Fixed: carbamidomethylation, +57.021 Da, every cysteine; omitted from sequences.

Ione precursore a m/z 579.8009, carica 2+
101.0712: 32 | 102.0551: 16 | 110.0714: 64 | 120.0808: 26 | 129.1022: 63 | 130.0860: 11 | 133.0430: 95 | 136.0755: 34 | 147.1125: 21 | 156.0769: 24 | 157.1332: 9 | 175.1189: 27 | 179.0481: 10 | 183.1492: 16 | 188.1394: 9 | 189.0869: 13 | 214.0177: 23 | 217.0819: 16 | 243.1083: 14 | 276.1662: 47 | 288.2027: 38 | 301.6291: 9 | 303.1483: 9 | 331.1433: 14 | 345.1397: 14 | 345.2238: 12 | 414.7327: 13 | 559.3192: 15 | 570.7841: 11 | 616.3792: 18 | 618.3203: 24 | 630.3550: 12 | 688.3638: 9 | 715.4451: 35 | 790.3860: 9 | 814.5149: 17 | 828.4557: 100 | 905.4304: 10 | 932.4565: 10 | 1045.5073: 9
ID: LGCPINLDTR - 99%
Monoisotopic mass: 1157.5863 Da | Species: Xenopus laevis | Specificity: one end was not made by the enzyme | Residues whose order the peaks leave open: G2-C3, P4-I5, N6-D8
Peak assignments:
101.0712: 32 "?" | 102.0551: 16 "?" | 110.0714: 64 "?" | 120.0808: 26 "?" | 129.1022: 63 "?" | 130.0860: 11 "?" | 133.0430: 95 "imm C(cam)" | 136.0755: 34 "?" | 147.1125: 21 "?" | 156.0769: 24 "?" | 157.1332: 9 "?" | 175.1189: 27 "y1" | 179.0481: 10 "?" | 183.1492: 16 "?" | 188.1394: 9 "?" | 189.0869: 13 "?" | 214.0177: 23 "?" | 217.0819: 16 "?" | 243.1083: 14 "?" | 276.1662: 47 "y2" | 288.2027: 38 "?" | 301.6291: 9 "?" | 303.1483: 9 "a3" | 331.1433: 14 "b3" | 345.1397: 14 "?" | 345.2238: 12 "?" | 414.7327: 13 "y7^2+" | 559.3192: 15 "?" | 570.7841: 11 "?" | 616.3792: 18 "?" | 618.3203: 24 "y5" | 630.3550: 12 "?" | 688.3638: 9 "?" | 715.4451: 35 "?" | 790.3860: 9 "?" | 814.5149: 17 "?" | 828.4557: 100 "y7" | 905.4304: 10 "?" | 932.4565: 10 "?" | 1045.5073: 9 "y9"

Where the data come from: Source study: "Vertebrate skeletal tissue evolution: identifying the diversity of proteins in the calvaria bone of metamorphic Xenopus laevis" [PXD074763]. Sample: Xenopus laevis. Experimental condition: material: calvaria bone (frontoparietal); time: stage NF60 (metamorphic tadpole). Digestion: trypsin. Setup: Q Exactive HF-X, HCD.